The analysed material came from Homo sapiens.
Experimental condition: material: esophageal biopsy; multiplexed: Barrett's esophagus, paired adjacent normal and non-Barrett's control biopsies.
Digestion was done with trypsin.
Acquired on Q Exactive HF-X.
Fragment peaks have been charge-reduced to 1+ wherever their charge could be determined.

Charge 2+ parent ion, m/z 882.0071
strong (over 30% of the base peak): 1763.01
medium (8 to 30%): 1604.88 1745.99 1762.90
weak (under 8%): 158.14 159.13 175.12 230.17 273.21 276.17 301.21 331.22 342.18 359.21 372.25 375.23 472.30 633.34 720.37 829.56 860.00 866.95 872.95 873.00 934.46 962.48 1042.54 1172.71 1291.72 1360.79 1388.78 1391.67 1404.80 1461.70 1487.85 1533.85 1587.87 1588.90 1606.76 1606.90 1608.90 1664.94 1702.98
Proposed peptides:
1. (tmt)-EIK(tmt)SQQSEVTR (prob. 0.99)
PTMs: a TMT 6/10/11-plex tag on the N-terminus and a TMT 6/10/11-plex tag on K3
Matched intensity: 62%
Bonds covered: 7 of 10
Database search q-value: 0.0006
From protein: SH3 domain-binding glutamic acid-rich-like protein 3 (SH3BGRL3, Q9H299)
Observed mass: 1762.000 Da
Order taken from the database: S4-Q6, S7-E8
Peak assignments:
* 1763.01 = p
* 1388.78 = b8
* 230.17 = intact tag
* 175.12 = y1
* 1404.80 = y10
* 1487.85 = b9
* 359.21 = b1
* 1291.72 = y9
* 934.46 = y8
* 873.00 = p-H2O^2+
* 375.23 = y3
* 1360.79 = a8
* 331.22 = a1
* 1172.71 = b6
* 829.56 = b3
* 1588.90 = b10
* 472.30 = b2
* 276.17 = y2